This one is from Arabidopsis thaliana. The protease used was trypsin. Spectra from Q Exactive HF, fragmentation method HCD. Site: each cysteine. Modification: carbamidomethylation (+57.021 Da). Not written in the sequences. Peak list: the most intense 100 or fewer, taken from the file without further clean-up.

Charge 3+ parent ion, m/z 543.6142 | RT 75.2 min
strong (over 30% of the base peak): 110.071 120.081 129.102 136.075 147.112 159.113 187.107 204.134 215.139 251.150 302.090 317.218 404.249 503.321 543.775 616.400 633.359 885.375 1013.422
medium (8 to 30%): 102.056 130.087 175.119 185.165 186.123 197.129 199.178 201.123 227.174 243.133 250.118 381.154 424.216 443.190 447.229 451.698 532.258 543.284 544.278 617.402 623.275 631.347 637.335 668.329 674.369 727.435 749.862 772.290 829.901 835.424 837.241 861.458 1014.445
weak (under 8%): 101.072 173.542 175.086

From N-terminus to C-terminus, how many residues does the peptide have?
Residues: 14.

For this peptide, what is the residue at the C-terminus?
K (lysine).

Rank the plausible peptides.
1. IENHEFDQLVSIGK (almost certain)

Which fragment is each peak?
| m/z | ion |
|---|---|
| 101.072 | Q immonium |
| 102.056 | E immonium |
| 110.071 | H immonium |
| 120.081 | F immonium |
| 129.102 | y1-H2O |
| 130.087 | y1-NH3 |
| 147.112 | y1 |
| 159.113 | y3++ |
| 186.123 | y2-H2O |
| 187.107 | y2-NH3 |
| 201.123 | int(SI) |
| 204.134 | y2 |
| 215.139 | a2 |
| 243.133 | b2 |
| 317.218 | y3 |
| 404.249 | y4 |
| 443.190 | b7++ |
| 503.321 | y5 |
| 616.400 | y6 |
| 617.402 | y6 M+1 |
| 623.275 | b5 |
| 727.435 | y7-NH3 |
| 749.862 | y13-NH3++ |
| 885.375 | b7 |
| 1013.422 | b8 |